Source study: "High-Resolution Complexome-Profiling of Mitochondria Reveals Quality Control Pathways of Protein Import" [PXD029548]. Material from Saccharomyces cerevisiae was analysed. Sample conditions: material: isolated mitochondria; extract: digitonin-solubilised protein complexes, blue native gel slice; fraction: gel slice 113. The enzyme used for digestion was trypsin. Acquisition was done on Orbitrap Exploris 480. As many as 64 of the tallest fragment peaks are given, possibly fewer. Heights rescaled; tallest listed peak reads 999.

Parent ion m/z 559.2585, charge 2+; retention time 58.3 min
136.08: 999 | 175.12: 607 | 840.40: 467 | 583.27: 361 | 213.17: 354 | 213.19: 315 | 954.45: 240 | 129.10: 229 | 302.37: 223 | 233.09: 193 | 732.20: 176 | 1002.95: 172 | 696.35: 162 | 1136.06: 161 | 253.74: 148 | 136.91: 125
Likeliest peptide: YNGSLMNYR
Certainty: 0.99
Mods: none
Monoisotopic mass: 1116.5022 Da
Precursor mass error: +0.2 ppm
Intensity explained: 57%
Protein match: Iron-sulfur clusters transporter ATM1, mitochondrial (ATM1, P40416)
Location: 321-329
Protein's organism: Saccharomyces cerevisiae
Precursor neutral mass: 1116.502 Da
Explained peaks: immonium Y at 136.08; y1 at 175.12; y4 at 583.27; y5 at 696.35; y7 at 840.40; y8 at 954.45